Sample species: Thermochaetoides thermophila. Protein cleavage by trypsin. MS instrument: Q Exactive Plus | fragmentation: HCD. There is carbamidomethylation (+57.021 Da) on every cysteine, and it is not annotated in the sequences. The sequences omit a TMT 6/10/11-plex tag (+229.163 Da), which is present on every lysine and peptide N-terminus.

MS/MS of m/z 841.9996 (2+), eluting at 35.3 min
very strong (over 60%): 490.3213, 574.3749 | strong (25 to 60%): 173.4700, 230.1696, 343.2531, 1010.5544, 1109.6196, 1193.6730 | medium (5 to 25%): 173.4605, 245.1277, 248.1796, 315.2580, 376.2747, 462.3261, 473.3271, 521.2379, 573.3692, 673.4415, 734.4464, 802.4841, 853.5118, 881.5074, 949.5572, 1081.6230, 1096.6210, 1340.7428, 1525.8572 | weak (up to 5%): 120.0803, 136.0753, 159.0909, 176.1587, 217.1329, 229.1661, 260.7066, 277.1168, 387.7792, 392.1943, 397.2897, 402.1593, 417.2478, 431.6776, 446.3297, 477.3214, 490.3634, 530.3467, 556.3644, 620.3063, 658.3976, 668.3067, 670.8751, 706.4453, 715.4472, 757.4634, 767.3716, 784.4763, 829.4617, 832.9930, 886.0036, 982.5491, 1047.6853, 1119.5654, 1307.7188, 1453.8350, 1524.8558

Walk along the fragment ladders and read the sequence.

Precursor: m/z 841.9996; charge: 2+; neutral mass: 1681.985 Da.

y-ion series, C-terminus onward, starting at 19.018 (water plus a proton):
y1 376.2747: +357.2569 = K(+229.16)
y2 477.3214: +101.0467 = T
y3 574.3749: +97.0535 = P
y4 673.4415: +99.0666 = V
y5 802.4841: +129.0426 = E
y6 949.5572: +147.0731 = F
y7 1096.6210: +147.0638 = F
y8 1193.6730: +97.0520 = P
y9 1340.7428: +147.0698 = F
Between the last y ion and the whole peptide (MH+): 342.25 = L/I with the terminal +229.16

With a proton (1.007) as the starting point, the b ladder from the N-terminus reads:
b1 343.2531: +342.2458 = L/I with the terminal +229.16
b2 490.3213: +147.0682 = F
b4 734.4464: +244.1251 = a gap consistent with F + P, or L/I + M
b5 881.5074: +147.0610 = F
b6 1010.5544: +129.0470 = E
b7 1109.6196: +99.0652 = V
b9 1307.7188: +198.0992 = a gap consistent with P + T
End of the b ladder to MH+ - H2O: 357.26 = K(+229.16)

The peptide assignment is LFPFFEVPTK, for which the calculated mass is 1681.985 Da. The masses do not tell L from I, so that choice is not read from the ladders.

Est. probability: 99%
Ions assigned: 120.0803 = immonium F, 217.1329 = FP-CO internal, 230.1696 = intact tag, 245.1277 = FP internal, 277.1168 = FE internal, 315.2580 = a1, 343.2531 = b1, 376.2747 = y1, 392.1943 = FPF internal, 462.3261 = a2, 477.3214 = y2, 490.3213 = b2, 521.2379 = PFFE internal, 556.3644 = y3-H2O, 574.3749 = y3, 620.3063 = PFFEV internal, 670.8751 = y9++, 673.4415 = y4, 706.4453 = a4, 734.4464 = b4, 784.4763 = y5-H2O, 802.4841 = y5, 832.9930 = precursor-H2O++, 853.5118 = a5, 881.5074 = b5, 949.5572 = y6, 1010.5544 = b6, 1081.6230 = a7, 1096.6210 = y7, 1109.6196 = b7, 1193.6730 = y8, 1307.7188 = b9, 1340.7428 = y9